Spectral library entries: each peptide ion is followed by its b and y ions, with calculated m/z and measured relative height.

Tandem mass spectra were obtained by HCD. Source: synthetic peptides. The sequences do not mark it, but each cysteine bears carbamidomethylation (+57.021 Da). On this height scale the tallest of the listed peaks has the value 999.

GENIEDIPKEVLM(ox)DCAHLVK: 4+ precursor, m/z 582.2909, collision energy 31
1. 778.402|999 [y13(2+)]
2. 187.071|629 [b2]
3. 956.979|390 [y16(2+)]
4. 147.113|290 [y1]
5. 519.271|290 [y13(3+)]
6. 595.308|280 [y15(3+)]
7. 892.458|280 [y15(2+)]
8. 567.361|230 [y5]
9. 842.419|230 [y7]
10. 301.114|220 [b3]
11. 246.181|170 [y2]
12. 834.944|140 [y14(2+)]
13. 243.135|120 [y6(3+)]
14. 495.231|120 [y8(2+)]
15. 729.876|120 [y12(2+)]
16. 989.454|120 [y8]
17. 727.392|110 [y6]
18. 359.265|100 [y3]
19. 496.324|90 [y4]
20. 1102.538|90 [y9]
21. 551.773|80 [y9(2+)]
22. 364.200|50 [y6(2+)]
23. 638.322|50 [y16(3+)]
24. 665.828|50 [y11(2+)]
25. 601.307|40 [y10(2+)]

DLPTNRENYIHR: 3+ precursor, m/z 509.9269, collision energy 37
1. 650.331|999 [y10(2+)]
2. 601.805|839 [y9(2+)]
3. 175.119|450 [y1]
4. 551.281|230 [y8(2+)]
5. 312.178|170 [y2]
6. 425.262|100 [y3]
7. 229.118|70 [b2]
8. 702.368|60 [y5]
9. 588.325|50 [y4]
10. 831.411|50 [y6]
11. 494.260|30 [y7(2+)]
12. 156.593|10 [y2(2+)]

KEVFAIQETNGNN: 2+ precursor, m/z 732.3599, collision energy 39
1. 133.061|999 [y1]
2. 575.319|858 [b5]
3. 688.403|646 [b6]
4. 357.213|635 [b3]
5. 258.145|517 [b2]
6. 247.104|294 [y2]
7. 504.282|294 [b4]
8. 816.461|188 [b7]
9. 304.125|129 [y3]
10. 945.504|82 [b8]

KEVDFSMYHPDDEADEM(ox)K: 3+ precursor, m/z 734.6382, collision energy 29
1. 1065.404|999 [y9]
2. 1000.444|545 [b8]
3. 1037.406|500 [y17(2+)]
4. 972.885|454 [y16(2+)]
5. 533.206|409 [y9(2+)]
6. 294.148|363 [y2]
7. 147.113|318 [y1]
8. 569.255|318 [b9(2+)]
9. 865.837|318 [y14(2+)]
10. 954.883|272 [b16(2+)]
11. 1137.503|272 [b9]
12. 472.240|227 [b4]
13. 601.735|227 [y10(2+)]
14. 837.381|227 [b7]
15. 890.362|227 [b15(2+)]
16. 923.351|227 [y15(2+)]
17. 258.145|182 [b2]
18. 423.191|182 [y3]
19. 675.295|136 [b11(2+)]
20. 706.341|136 [b6]
21. 797.330|136 [b13(2+)]
22. 1028.401|136 [b17(2+)]
23. 357.213|91 [b3]
24. 609.255|91 [y5]
25. 619.309|91 [b5]
26. 732.809|91 [b12(2+)]
27. 738.297|91 [y6]
28. 832.849|91 [b14(2+)]
29. 853.324|91 [y7]
30. 968.351|91 [y8]
31. 1202.463|91 [y10]

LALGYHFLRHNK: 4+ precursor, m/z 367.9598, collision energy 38
1. 814.468|999 [y6]
2. 667.400|509 [y5]
3. 554.316|370 [y4]
4. 398.215|300 [y3]
5. 476.267|300 [y7(2+)]
6. 261.156|260 [y2]
7. 147.113|200 [y1]
8. 185.128|200 [b2]
9. 951.527|190 [y7]
10. 586.310|120 [y9(2+)]
11. 277.662|30 [y4(2+)]

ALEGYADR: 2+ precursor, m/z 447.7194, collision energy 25
1. 710.310|999 [y6]
2. 581.268|549 [y5]
3. 185.128|360 [b2]
4. 361.183|120 [y3]
5. 524.246|80 [y4]
6. 290.146|70 [y2]
7. 175.119|50 [y1]
8. 314.171|40 [b3]
9. 412.201|40 [y7(2+)]
10. 262.627|30 [y4(2+)]
11. 355.659|20 [y6(2+)]
12. 823.394|20 [y7]